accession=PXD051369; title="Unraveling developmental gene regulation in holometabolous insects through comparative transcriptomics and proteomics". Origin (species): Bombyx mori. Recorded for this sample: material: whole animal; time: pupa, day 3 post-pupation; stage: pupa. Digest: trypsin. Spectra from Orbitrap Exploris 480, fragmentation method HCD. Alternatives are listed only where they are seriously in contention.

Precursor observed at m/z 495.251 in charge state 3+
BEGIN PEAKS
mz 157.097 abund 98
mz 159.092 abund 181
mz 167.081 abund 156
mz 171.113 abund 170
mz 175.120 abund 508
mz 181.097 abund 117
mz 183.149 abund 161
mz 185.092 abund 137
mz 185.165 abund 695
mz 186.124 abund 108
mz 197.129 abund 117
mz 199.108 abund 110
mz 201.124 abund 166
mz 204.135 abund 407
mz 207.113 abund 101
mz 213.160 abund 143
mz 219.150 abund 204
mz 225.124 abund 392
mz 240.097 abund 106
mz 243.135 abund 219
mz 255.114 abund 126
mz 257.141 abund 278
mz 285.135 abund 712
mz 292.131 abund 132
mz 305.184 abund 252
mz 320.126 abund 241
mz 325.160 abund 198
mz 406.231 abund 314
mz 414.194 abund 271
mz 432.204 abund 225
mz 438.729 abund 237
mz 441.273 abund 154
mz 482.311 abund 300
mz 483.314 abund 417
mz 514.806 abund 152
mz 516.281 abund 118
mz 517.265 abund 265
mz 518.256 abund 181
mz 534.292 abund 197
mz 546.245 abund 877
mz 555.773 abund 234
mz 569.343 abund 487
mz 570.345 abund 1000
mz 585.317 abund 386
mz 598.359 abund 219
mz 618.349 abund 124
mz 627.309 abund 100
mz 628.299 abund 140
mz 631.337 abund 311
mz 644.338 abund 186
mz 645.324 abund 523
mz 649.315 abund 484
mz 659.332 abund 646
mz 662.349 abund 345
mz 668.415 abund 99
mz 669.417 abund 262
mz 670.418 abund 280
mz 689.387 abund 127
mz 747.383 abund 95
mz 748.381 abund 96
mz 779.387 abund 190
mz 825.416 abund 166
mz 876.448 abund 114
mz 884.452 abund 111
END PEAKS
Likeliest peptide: HFFNLYQQTTGK 99%
Elemental formula: C69H98N18O19
Calculated mass: 1482.7256 Da
Bond coverage: 9 of 11
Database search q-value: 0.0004
Protein match: small monomeric GTPase (101735890, A0A8R1WN97)
Residues: 144-155
Fragment assignments:
186.12 → y2-H2O
204.14 → y2
257.14 → a2
285.14 → b2
305.18 → y3
406.23 → y4
414.19 → b3-H2O
432.20 → b3
516.28 → y5-H2O
517.27 → y5-NH3
518.26 → y9-NH3²⁺
534.29 → y5
546.25 → b4
631.34 → a5
644.34 → y6-H2O
645.32 → y6-NH3
659.33 → b5
662.35 → y6
825.42 → y7
Likely co-fragmented peptide: GDFVSPPLR (2+, m/z 494.27): y1 175.12, b3 320.13, y4 482.31, y5 569.34, y6 668.42